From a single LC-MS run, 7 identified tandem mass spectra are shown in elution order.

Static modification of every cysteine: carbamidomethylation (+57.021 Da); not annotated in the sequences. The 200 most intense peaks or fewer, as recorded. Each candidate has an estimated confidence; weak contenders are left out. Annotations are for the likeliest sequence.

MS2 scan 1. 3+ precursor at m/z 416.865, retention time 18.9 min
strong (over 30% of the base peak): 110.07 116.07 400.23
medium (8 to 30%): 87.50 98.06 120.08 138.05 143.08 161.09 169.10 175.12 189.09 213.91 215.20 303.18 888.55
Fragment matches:
m/z 175.12: y1+ +R
m/z 303.18: y3+ +AG
m/z 400.23: y4+ +P
m/z 189.09: b2+ +ST
m/z 161.09: a2+
m/z 169.10: PA internal
m/z 110.07: imm(H)
m/z 120.08: imm(F)
Putative peptide: STAM[Oxidation]GFTHPAGR [very likely]
Modified residues: oxidation on M4; Share of listed intensity explained: 64%; Bonds covered: 4 of 11

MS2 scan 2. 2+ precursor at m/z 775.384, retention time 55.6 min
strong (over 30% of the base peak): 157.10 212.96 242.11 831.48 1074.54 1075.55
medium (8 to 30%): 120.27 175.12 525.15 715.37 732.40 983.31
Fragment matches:
m/z 175.12: y1+ +R
m/z 732.40: y7+
m/z 1074.54: y11+
m/z 242.11: b3+ +SPG
m/z 715.37: y7-NH3+
m/z 157.10: a2+
m/z 1075.55: y11+ M+1
Putative peptide: SPGSFGADVAVGTTQR [very likely]
Modified residues: none; Share of listed intensity explained: 56%; Bonds covered: 4 of 15

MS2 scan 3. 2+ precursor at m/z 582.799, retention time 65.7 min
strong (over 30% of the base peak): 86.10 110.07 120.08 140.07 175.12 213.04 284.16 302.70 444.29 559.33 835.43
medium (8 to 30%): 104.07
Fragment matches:
m/z 175.12: y1+ +R
m/z 444.29: y4+ +AVV
m/z 559.33: y5+ +D
m/z 835.43: y7+ +EF
m/z 120.08: imm(F)
Putative peptide: ETVEFDAVVR [very likely]
Modified residues: none; Share of listed intensity explained: 40%; Bonds covered: 4 of 9

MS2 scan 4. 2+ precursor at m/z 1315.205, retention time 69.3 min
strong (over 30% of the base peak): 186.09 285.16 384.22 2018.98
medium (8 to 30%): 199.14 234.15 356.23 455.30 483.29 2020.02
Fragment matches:
m/z 234.15: y2+ +SK
m/z 186.09: b2+ +GQ
m/z 285.16: b3+ +V
m/z 384.22: b4+ +V
m/z 483.29: b5+ +V
m/z 356.23: a4+
m/z 199.14: VV internal
Putative peptide: GQVVVKPGSVTPHTNFEGTAYILSK [very likely]
Modified residues: none; Share of listed intensity explained: 83%; Bonds covered: 5 of 24

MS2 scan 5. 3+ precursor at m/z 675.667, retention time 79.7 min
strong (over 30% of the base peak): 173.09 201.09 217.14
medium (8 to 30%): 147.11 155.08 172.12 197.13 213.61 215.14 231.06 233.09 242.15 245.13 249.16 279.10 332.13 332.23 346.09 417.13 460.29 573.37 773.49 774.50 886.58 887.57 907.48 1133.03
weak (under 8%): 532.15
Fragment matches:
m/z 147.11: y1+ +K
m/z 332.23: y3+ +GK
m/z 460.29: y4+ +Q
m/z 573.37: y5+ +I
m/z 773.49: y7+ +SI
m/z 886.58: y8+ +L
m/z 201.09: b2+ +AE
m/z 332.13: b3+ +M
m/z 173.09: a2+
m/z 217.14: ML-CO internal
m/z 231.06: DD internal
m/z 242.15: IQ internal
m/z 245.13: ML internal
m/z 279.10: YD internal
m/z 346.09: DDD internal
m/z 417.13: DDDA internal
Putative peptide: AEMLYDDDADLSIIQGKK [very likely]
Modified residues: none; Share of listed intensity explained: 73%; Bonds covered: 8 of 17

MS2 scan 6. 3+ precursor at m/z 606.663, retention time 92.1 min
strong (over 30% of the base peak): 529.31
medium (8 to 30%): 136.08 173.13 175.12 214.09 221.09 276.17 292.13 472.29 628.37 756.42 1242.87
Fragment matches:
m/z 175.12: y1+ +R
m/z 276.17: y2+ +T
m/z 472.29: y4+ +PV
m/z 529.31: y5+ +G
m/z 628.37: y6+ +V
m/z 756.42: y7+ +Q
m/z 221.09: b2+ +YG
m/z 292.13: b3+ +A
m/z 136.08: imm(Y)
Putative peptide: YGAIALASSLDQVGPVTR [very likely]
Modified residues: none; Share of listed intensity explained: 82%; Bonds covered: 8 of 17

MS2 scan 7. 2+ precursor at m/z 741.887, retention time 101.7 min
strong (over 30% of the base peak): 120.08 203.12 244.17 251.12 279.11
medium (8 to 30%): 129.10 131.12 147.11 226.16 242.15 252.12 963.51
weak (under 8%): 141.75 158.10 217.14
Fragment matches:
m/z 147.11: y1+ +K
m/z 244.17: y2+ +P
m/z 963.51: y9+
m/z 279.11: b2+ +FM
m/z 129.10: y1-H2O+
m/z 226.16: y2-H2O+
m/z 251.12: a2+
m/z 242.15: LQ internal
m/z 120.08: imm(F)
m/z 252.12: a2+ M+1
Putative peptide: FMLQDSIGTFVPK [very likely]
Modified residues: none; Share of listed intensity explained: 70%; Bonds covered: 4 of 12

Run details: The sample derives from Microbacterium sp. LEw-1055. The sample: strain: Viu22. The proteins were cleaved with trypsin. The spectra were recorded on Q Exactive HF.